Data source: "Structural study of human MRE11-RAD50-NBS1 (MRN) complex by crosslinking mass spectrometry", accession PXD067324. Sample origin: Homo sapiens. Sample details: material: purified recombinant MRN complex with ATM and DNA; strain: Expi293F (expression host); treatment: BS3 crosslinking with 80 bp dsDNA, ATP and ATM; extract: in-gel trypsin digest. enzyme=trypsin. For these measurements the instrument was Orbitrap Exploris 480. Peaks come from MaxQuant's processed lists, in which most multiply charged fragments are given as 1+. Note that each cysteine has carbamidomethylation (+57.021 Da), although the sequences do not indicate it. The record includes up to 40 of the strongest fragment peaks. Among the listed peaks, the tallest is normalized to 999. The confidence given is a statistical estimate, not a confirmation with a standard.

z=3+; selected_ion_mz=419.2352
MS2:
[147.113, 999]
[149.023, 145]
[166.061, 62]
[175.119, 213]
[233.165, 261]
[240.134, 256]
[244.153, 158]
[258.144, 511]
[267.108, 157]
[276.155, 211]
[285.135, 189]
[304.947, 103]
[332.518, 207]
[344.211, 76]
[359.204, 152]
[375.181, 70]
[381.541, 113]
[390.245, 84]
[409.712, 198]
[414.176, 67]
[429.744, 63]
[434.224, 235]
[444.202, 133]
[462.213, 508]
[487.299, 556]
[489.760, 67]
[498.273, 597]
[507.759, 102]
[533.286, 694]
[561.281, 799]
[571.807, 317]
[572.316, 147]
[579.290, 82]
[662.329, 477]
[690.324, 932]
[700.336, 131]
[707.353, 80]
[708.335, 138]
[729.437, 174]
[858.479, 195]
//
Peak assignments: {"y1": 147.113, "y3": 390.245, "y4": 487.299, "y4^2": 244.153, "y6": 729.437, "y7": 858.479, "y7^2": 429.744, "y8^2": 498.273, "y8^3": 332.518, "y9^2": 571.807, "y9^3": 381.541, "y8-NH3^2": 489.760, "a2": 233.165, "internal FHE": 414.176}
Putative peptide: LFHENKPSRK, probability 0.99
Elemental formula: C56H90N18O15; Calculated mass: 1254.6833 Da; Bond coverage: 7 of 9; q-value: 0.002; From protein: Double-strand break repair protein MRE11 (MRE11, P49959); Protein positions: 61-70; Taxon: Homo sapiens; Measured neutral mass: 1254.684 Da